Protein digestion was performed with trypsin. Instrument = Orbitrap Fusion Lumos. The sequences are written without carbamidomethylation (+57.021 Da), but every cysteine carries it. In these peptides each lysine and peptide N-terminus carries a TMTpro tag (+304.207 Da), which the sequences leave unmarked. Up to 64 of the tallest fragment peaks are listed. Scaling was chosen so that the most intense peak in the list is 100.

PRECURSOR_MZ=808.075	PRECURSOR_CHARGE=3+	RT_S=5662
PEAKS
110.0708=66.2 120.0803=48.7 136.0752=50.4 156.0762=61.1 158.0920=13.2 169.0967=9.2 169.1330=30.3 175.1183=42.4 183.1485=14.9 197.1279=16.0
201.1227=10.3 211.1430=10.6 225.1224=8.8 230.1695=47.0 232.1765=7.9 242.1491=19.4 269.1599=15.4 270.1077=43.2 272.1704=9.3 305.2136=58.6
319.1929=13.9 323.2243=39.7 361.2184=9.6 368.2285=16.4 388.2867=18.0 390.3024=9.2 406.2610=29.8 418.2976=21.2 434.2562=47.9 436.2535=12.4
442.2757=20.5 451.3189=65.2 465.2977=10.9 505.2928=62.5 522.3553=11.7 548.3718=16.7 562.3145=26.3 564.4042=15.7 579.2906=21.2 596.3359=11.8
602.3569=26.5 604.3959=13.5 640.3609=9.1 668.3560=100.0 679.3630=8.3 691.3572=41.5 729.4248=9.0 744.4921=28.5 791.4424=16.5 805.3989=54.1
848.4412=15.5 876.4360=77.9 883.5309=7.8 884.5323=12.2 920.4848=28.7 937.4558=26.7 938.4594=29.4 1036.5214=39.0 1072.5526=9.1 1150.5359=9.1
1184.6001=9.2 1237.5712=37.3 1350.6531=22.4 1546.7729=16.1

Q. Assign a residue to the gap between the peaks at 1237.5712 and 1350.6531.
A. The spacing comes out at 113.0819. That corresponds to leucine or isoleucine (L/I), residue mass 113.0841.

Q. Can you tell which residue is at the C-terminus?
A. R (arginine).

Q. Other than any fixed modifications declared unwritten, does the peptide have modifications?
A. No, none to report.

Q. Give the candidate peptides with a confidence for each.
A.
- EAGENAPVLSDDELVSMSVR [99%]

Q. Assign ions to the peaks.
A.
175.1183	y1
361.2184	y3
579.2906	y5
791.4424	y7
920.4848	y8
1150.5359	y10
1237.5712	y11
1350.6531	y12
1546.7729	y14
434.2562	b1
505.2928	b2
562.3145	b3
691.3572	b4
805.3989	b5
876.4360	b6
1072.5526	b8
158.0920	y1-NH3
406.2610	a1
848.4412	a6
305.2136	intact tag

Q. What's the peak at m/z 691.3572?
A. m/z 691.3572 is identified as b4, representing the first 4 residues (EAGE), charge 1+.

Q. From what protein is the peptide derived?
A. Transcription factor MafK (Mafk, Q61827), residues 16 to 35.

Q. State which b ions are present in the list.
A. b1, b2, b3, b4, b5, b6 and b8.